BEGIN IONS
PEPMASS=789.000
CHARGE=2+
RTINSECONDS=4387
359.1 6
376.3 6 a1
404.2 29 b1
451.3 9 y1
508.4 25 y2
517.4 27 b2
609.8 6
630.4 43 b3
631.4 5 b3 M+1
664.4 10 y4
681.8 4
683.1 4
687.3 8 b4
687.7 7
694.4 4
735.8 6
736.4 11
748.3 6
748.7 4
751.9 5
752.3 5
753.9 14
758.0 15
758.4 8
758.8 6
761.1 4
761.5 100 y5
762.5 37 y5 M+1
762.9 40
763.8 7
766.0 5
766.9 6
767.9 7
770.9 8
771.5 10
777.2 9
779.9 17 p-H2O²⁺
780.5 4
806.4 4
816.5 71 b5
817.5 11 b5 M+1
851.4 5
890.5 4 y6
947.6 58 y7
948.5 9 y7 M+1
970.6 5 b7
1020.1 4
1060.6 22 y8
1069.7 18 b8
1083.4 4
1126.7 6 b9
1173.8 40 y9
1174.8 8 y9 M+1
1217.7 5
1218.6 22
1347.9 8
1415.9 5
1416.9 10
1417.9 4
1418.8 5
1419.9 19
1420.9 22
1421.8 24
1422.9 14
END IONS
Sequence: (tmtpro)-VLIGEPGVGK(tmtpro) (99%)
Modified residues: a TMTpro tag on the N-terminus and a TMTpro tag on K10; Molecular formula: C60[13C]14H127N13[15N]4O19; Monoisotopic mass: 1575.9845 Da; Explained intensity: 61%; Termini: one end was not made by the enzyme; Residues whose order the peaks leave open: none

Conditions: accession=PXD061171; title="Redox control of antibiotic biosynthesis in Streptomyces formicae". The material is from Streptomyces formicae. Proteins were cut into peptides with trypsin. Tandem mass spectra were obtained on Orbitrap Eclipse by means of CID fragmentation. The fragment scans are low resolution (about ±0.5 m/z).